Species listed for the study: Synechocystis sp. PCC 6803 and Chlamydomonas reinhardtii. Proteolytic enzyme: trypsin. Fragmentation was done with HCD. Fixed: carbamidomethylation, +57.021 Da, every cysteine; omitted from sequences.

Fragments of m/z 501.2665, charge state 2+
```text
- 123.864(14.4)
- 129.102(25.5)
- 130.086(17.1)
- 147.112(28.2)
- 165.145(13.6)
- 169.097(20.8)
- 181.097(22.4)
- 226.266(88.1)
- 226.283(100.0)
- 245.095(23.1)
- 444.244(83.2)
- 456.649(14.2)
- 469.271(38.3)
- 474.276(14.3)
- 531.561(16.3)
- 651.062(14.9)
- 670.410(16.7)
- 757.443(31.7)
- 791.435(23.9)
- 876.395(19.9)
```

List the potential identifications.
M(ox)PSLLPAEK (confidence 90%)

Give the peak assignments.
444.244 y4; 469.271 prec-CH4SO 2+; 757.443 y7; 147.112 y1; 129.102 y1-H2O; 245.095 b2; 181.097 b2-CH4SO; 130.086 y1-NH3; 670.410 y6

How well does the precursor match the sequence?
The mass error is -7.9 ppm, as the calculated m/z is 501.2704.